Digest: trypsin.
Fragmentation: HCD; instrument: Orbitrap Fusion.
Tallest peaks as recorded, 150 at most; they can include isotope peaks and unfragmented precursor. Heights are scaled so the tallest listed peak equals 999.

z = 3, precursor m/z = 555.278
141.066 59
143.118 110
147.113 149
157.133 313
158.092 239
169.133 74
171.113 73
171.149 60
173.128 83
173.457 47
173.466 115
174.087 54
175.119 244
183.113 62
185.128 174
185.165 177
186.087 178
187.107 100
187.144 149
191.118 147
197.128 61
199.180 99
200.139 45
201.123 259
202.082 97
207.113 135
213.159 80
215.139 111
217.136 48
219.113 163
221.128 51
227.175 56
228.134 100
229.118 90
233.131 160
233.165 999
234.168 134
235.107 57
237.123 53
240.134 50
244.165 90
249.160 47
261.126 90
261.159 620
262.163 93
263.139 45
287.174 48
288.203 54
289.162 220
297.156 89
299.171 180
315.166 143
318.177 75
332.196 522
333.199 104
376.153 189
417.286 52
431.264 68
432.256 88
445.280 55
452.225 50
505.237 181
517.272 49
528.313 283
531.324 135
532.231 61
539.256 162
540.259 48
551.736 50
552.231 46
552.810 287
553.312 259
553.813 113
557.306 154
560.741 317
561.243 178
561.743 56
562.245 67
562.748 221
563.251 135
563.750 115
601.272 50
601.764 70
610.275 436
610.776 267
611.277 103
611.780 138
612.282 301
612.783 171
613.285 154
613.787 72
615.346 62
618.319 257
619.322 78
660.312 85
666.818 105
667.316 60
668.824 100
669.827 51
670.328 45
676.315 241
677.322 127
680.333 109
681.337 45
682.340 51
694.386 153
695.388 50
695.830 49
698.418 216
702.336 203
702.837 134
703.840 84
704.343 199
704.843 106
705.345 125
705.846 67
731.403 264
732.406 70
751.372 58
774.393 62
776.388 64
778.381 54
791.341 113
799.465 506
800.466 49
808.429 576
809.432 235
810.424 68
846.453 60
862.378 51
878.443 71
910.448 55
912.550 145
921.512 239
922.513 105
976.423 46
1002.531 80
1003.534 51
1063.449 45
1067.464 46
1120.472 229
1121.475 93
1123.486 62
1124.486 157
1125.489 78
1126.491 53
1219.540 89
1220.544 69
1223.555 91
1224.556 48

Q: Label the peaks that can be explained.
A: y1 +R 175.119, y2 +N 289.162, y3 +Y 452.225, y4 +S 539.256, y5 +H 676.315, y6 +D 791.341, y7 +A 862.378, y8 +N 976.423, y9 +S 1063.449, y9^2 532.231, y10 +G 1120.472, y10^2 560.741, y11 +V 1219.540, y11^2 610.275, y12^2 +I 666.818, y13^2 +A 702.336, b2 +LF 261.159, b3 +A 332.196, b4 +I 445.280, y1-NH3 158.092, y4-H2O^2 261.126, y10-H2O^2 551.736, y11-H2O^2 601.272, y11-NH3^2 601.764, a2 233.165, a4 417.286, int. FAIV 431.264, a2 isotope 234.168, b2 isotope 262.163, b3 isotope 333.199, y4 isotope 540.259, y10^2 isotope 561.243, y10^2 2nd isotope 561.743, y10^2 3rd isotope 562.245, y11^2 isotope 610.776, y11^2 2nd isotope 611.277, y11^2 3rd isotope 611.780, y12^2 isotope 667.316, y5 isotope 677.322, y13^2 isotope 702.837, y10 isotope 1121.475, y11 isotope 1220.544

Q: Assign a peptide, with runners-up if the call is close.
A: LFAIVGSNADHSYNR 99%

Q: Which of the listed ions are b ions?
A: b2, b3 and b4.

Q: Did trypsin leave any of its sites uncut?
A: There are none.

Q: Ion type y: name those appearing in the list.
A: y1, y2, y3, y4, y5, y6, y7, y8, y9, y10, y11, y12 and y13.